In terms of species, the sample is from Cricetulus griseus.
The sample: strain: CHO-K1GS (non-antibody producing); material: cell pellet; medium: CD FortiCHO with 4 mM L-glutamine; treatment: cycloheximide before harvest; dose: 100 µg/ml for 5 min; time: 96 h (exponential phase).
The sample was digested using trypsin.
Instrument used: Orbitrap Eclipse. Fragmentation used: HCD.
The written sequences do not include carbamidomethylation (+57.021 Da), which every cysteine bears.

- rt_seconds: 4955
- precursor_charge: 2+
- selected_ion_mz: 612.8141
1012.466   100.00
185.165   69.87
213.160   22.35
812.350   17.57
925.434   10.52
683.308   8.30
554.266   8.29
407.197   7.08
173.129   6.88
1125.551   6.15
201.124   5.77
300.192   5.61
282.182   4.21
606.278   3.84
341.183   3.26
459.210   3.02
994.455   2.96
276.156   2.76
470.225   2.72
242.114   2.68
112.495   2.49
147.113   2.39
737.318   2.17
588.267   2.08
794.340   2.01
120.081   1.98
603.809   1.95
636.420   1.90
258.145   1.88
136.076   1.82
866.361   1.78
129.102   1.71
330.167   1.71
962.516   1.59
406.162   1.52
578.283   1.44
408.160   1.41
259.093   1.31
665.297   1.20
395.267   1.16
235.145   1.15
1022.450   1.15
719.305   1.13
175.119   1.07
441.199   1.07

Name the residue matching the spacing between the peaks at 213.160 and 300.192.
Here the gap is 87.032, a match for serine (S) with its residue mass of 87.032.

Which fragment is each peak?
m/z 120.08: Imm-F
m/z 129.10: y1-H2O
m/z 147.11: y1
m/z 173.13: internal IS-CO
m/z 185.17: a2
m/z 201.12: internal IS
m/z 213.16: b2
m/z 258.15: y2-H2O
m/z 259.09: internal EE
m/z 276.16: y2
m/z 282.18: b3-H2O
m/z 300.19: b3
m/z 330.17: internal SLE
m/z 395.27: b4-H2O
m/z 406.16: internal EEF
m/z 407.20: y3
m/z 408.16: internal EFM
m/z 459.21: internal SLEE
m/z 554.27: y4
m/z 603.81: precursor-H2O 2+
m/z 665.30: y5-H2O
m/z 683.31: y5
m/z 794.34: y6-H2O
m/z 812.35: y6
m/z 925.43: y7
m/z 994.46: y8-H2O
m/z 1012.47: y8
m/z 1125.55: y9

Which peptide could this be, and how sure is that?
VISLEEFMEK - confident, 99%

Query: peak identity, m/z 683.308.
Peak at m/z 683.308, assigned y5: the last 5 residues (EFMEK), charge 1+.